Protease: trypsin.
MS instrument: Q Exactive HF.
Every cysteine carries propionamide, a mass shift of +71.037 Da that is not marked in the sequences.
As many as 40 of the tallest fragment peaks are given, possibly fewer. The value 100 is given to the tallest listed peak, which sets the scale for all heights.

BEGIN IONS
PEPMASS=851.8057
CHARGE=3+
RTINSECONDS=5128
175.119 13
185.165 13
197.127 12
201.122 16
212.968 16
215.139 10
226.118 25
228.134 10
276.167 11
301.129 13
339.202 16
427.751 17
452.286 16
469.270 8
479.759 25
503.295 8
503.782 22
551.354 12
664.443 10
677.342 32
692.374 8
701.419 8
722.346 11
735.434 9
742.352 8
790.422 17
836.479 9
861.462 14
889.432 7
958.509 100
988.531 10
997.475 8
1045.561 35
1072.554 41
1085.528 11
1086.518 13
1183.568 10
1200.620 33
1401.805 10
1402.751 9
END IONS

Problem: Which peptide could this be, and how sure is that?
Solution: VLPQLISTITTSVQNPALCQVTR (secure)

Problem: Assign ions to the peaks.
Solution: 175.119 (y1) | 276.167 (y2) | 503.295 (y4) | 677.342 (y5) | 790.422 (y6) | 861.462 (y7) | 958.509 (y8) | 479.759 (y8(2+)) | 1072.554 (y9) | 1200.620 (y10) | 551.354 (b5) | 664.443 (b6) | 1183.568 (y10-17) | 185.165 (a2) | 197.127 (internal TI-18) | 201.122 (internal IS) | 215.139 (internal TI) | 226.118 (internal PQ) | 228.134 (internal VQ) | 339.202 (internal LPQ) | 452.286 (internal LPQL)